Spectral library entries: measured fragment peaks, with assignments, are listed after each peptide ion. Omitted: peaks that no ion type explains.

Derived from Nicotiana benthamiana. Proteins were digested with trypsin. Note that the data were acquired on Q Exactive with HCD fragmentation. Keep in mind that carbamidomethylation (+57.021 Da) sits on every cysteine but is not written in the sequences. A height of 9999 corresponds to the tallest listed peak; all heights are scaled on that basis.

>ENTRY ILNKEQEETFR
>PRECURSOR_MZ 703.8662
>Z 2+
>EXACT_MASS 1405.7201
# m/e|Height|Ion
175.1185|2411|y1
199.1802|4263|a2
227.1747|2854|b2
243.1451|1907|NK internal
341.2151|685|b3
423.2296|1240|y3
485.2742|573|LNKE internal
533.7612|2512|y8 2+
552.2792|1554|y4
582.2649|1235|y9-NH3 2+
590.7823|6401|y9 2+
598.3528|1419|b5
638.8065|1144|y10-NH3 2+
647.3232|5350|y10 2+
695.3552|3485|prec-NH3 2+
792.3514|657|y6-NH3
809.3754|5861|y6
920.4053|994|y7-H2O
938.4193|9999|y7
1066.5137|4094|y8
1180.5574|7275|y9
1293.6384|669|y10
END
Probability correct: 0.99

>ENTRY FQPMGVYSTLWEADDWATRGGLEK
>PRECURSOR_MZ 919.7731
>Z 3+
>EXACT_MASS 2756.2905
# m/e|Height|Ion
159.0913|1934|Imm-W
228.1337|1514|GGL internal
259.1082|2605|b2-NH3
276.1329|6740|b2
286.1212|2192|PMG internal
385.1898|2576|PMGV internal
548.2524|1564|PMGVY internal
813.4639|2349|y8-H2O
817.3828|1507|y14 2+
828.0560|2554|y22 3+
924.4524|1494|y16 2+
967.9639|1666|y17 2+
968.4673|2345|y17 2+ iso1
1017.5454|2749|y9
1049.5046|5404|y18 2+
1114.5502|1460|y10-H2O
1127.5416|5433|y20 2+
1132.5776|2598|y10
1193.0612|1535|y21 2+
1241.5925|9999|b22 2+
1247.6052|1356|y11
1248.6060|1444|y11 iso1
1318.6403|2345|y12
1319.6359|2403|y12 iso1
1447.6799|2221|y13
1633.7723|3629|y14
1746.8401|1315|y15
END
Probability correct: 0.99

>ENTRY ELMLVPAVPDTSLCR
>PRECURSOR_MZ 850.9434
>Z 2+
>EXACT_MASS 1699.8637
# m/e|Height|Ion
356.1630|862|b3-H2O
374.1737|2170|b3
459.2645|318|a4
469.2478|315|b4-H2O
487.2578|1178|b4
586.3300|759|b5
636.3128|729|y5
848.3923|1566|y7
930.4384|221|y8-NH3
947.4561|171|y8
1018.4933|180|y9
1098.5222|212|y10-NH3
1115.5493|9999|y10
1214.6189|823|y11
1327.6934|419|y12
END
Probability correct: 0.99